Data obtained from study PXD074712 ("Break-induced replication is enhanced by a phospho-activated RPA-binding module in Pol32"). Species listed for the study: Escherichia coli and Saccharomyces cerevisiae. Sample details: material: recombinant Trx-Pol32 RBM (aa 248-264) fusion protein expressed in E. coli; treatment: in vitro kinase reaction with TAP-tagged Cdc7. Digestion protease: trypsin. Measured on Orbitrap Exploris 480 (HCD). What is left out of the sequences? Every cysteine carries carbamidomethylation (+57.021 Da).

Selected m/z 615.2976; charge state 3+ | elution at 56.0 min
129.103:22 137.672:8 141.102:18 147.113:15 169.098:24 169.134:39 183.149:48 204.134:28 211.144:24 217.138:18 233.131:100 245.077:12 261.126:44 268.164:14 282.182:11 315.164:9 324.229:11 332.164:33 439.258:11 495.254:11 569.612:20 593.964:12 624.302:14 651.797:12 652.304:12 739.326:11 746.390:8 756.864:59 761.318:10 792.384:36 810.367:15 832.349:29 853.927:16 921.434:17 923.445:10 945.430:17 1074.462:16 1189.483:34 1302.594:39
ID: M[Oxidation]IAPILDEIADEYQGK with a sodium ion in place of a proton (+21.982 Da); the site is not settled [90%]
Species: Escherichia coli
Precursor neutral mass: 1842.871 Da
Annotated peaks:
- 147.113: y1
- 204.134: y2
- 495.254: y4
- 624.302: y5
- 739.326: y6
- 810.367: y7
- 923.445: y8
- 1074.462: y9
- 1189.483: y10
- 1302.594: y11
- 651.797: y11++
- 756.864: y13++
- 792.384: y14++
- 261.126: b2
- 332.164: b3
- 921.434: b8
- 129.103: y1-H2O
- 315.164: y3-NH3
- 268.164: b3-CH4SO
- 233.131: a2
- 593.964: precursor-CH4SO+++
- 141.102: int. AP-CO
- 169.098: int. AP
- 183.149: int. PI-CO
- 211.144: int. PI
- 245.077: int. DE
- 282.182: int. IAP
- 324.229: int. PIL
- 439.258: int. PILD
- 652.304: y11++ 13C